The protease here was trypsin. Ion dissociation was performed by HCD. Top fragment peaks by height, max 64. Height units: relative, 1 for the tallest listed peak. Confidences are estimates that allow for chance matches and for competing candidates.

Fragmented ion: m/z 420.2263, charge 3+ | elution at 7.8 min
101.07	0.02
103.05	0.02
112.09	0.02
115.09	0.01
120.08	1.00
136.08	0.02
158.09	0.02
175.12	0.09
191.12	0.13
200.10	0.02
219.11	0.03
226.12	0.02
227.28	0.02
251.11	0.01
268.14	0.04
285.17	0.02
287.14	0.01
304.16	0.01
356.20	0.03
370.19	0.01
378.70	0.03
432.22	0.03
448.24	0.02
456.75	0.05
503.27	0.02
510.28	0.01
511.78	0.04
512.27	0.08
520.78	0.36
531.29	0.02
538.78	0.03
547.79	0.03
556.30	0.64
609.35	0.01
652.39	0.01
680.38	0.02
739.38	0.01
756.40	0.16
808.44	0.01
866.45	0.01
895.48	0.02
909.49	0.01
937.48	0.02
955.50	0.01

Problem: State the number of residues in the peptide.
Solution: 10 amino acid residues.

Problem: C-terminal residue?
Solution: It is arginine (R).

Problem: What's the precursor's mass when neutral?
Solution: 1257.657 Da, obtained as 3 × (m/z − 1.00728).

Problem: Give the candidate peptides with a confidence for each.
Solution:
* FAQRPQVQER	99%

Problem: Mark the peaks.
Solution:
101.07: Q immonium
112.09: R-NH3 immonium
120.08: F immonium
158.09: y1-NH3
175.12: y1
191.12: a2
200.10: internal-AQ
219.11: b2
226.12: internal-PQ
285.17: internal-QR
287.14: y2-NH3
304.16: y2
356.20: internal-AQR
370.19: y6-NH3 2+
378.70: y6 2+
432.22: y3
448.24: y7-NH3 2+
456.75: y7 2+
510.28: internal-QRPQ
511.78: y8-H2O 2+
512.27: y8-NH3 2+
520.78: y8 2+
531.29: y4
547.79: y9-NH3 2+
556.30: y9 2+
739.38: y6-NH3
756.40: y6
895.48: y7-NH3

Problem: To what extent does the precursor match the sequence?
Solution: theoretical_mz=420.2265; error=-0.6 ppm.

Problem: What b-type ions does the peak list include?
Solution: b2.